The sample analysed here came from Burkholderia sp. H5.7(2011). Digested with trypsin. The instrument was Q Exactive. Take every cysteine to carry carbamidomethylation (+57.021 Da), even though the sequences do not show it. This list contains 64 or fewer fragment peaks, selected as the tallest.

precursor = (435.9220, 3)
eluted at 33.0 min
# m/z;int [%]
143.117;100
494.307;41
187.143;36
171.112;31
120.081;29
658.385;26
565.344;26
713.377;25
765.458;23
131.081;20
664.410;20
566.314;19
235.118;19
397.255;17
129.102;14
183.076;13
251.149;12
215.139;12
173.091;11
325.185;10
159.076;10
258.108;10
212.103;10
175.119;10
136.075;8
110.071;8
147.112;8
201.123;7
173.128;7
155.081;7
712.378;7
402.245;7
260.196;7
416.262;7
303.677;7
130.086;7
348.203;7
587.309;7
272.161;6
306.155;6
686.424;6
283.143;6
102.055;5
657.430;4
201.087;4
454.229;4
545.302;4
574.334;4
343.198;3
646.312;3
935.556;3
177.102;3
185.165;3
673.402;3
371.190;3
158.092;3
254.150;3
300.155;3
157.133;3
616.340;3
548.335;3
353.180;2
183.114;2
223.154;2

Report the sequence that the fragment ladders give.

The precursor has m/z 435.9220 and charge 3+, which gives a neutral mass of 1304.744 Da.

From the C-terminus, the y series, with water plus one proton (19.018) as its origin:
y1 147.112: +128.094 = K
y2 260.196: +113.084 = L/I
y3 397.255: +137.059 = H
y4 494.307: +97.052 = P
y5 565.344: +71.037 = A
y6 664.410: +99.066 = V
y7 765.458: +101.048 = T
y9 935.556: +170.098 = tentatively A + V, or G + L/I, order unknown
MH+ minus the last y ion: 370.20 = a gap of unknown composition

Reading from the N-terminal end, the b series starts at a proton (1.007):
b2 171.112: +170.105 = tentatively A + V, or G + L/I, order unknown
b3 300.155: +129.043 = E
b4 371.190: +71.035 = A

Result: (170.105 Da)EA(170.098 Da)TVAPHLK, incomplete where a mass is shown. Any L could be I.

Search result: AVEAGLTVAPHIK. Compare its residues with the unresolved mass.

- AV: calculated 170.106, observed 170.105
- GL: calculated 170.106, observed 170.098
Total: 1304.745 Da calculated, 1304.744 Da from the precursor.

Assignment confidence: 99%
Matched peaks: {"147.112": "y1", "260.196": "y2", "397.255": "y3", "494.307": "y4", "565.344": "y5", "664.410": "y6", "765.458": "y7", "935.556": "y9", "171.112": "b2", "300.155": "b3", "371.190": "b4", "129.102": "y1-H2O", "130.086": "y1-NH3", "353.180": "b4-H2O", "143.117": "a2", "272.161": "a3", "343.198": "a4", "173.091": "internal EA-CO", "173.128": "internal TV-CO", "183.076": "internal EA-H2O", "183.114": "internal TV-H2O", "187.143": "internal LT-CO", "201.087": "internal EA", "201.123": "internal TV", "215.139": "internal LT", "223.154": "internal HI-CO", "235.118": "internal PH", "251.149": "internal HI", "258.108": "internal EAG", "306.155": "internal APH", "348.203": "internal PHI", "102.055": "imm(E)", "110.071": "imm(H)"}